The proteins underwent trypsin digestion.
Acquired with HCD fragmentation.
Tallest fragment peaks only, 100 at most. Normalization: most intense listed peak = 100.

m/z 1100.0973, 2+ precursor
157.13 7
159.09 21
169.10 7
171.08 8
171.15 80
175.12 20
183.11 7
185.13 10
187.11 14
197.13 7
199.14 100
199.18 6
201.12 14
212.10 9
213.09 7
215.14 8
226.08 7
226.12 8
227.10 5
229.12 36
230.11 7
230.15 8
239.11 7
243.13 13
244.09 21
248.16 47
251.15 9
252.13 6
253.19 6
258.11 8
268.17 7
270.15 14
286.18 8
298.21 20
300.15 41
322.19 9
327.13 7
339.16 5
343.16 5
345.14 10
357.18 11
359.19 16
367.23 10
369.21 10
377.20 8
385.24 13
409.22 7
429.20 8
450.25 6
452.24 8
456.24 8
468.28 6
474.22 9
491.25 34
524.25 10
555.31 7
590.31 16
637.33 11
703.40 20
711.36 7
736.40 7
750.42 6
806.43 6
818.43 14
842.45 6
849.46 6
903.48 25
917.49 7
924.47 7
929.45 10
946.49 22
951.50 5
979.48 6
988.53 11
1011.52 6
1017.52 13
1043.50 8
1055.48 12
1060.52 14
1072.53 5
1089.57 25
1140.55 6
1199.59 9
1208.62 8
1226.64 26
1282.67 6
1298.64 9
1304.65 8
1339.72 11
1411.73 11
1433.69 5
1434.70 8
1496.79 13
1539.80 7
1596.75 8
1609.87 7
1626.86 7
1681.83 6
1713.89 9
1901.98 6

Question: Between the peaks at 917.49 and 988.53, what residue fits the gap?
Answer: Difference 71.04, in line with alanine (A) (residue mass 71.04).

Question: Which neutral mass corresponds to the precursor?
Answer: M = (m/z − 1.00728) × 2 = 2198.180 Da.

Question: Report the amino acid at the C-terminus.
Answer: K, lysine.

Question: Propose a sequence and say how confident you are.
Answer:
* VVVSTSSSLLHTAVDLVNETK (99%)

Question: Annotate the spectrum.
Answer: 169.10 = int VS-H2O | 171.15 = a2 | 183.11 = int SL-H2O | 187.11 = int VS | 199.14 = b2 | 201.12 = int SL | 226.08 = int NE-H2O | 229.12 = int DL | 230.15 = y2-H2O | 239.11 = int HT | 244.09 = int NE | 248.16 = y2 | 251.15 = int LH | 268.17 = int VVS-H2O | 286.18 = int VVS | 298.21 = b3 | 327.13 = int NET-H2O | 343.16 = int VNE | 345.14 = int NET | 359.19 = y3-H2O | 367.23 = b4-H2O | 377.20 = y3 | 385.24 = b4 | 409.22 = int HTAV | 456.24 = int LVNE | 468.28 = b5-H2O | 474.22 = y4-NH3 | 491.25 = y4 | 555.31 = b6-H2O | 590.31 = y5 | 703.40 = y6 | 818.43 = y7 | 903.48 = b18-NH3^2 | 917.49 = y8 | 951.50 = y18^2 | 988.53 = y9 | 1089.57 = y10 | 1208.62 = y11-H2O | 1226.64 = y11 | 1339.72 = y12 | 1496.79 = b15 | 1609.87 = b16 | 1626.86 = y15 | 1713.89 = y16 | 1901.98 = y18

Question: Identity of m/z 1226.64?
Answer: The ion observed at m/z 1226.64 is y11. It represents the last 11 residues (HTAVDLVNETK), charge 1+.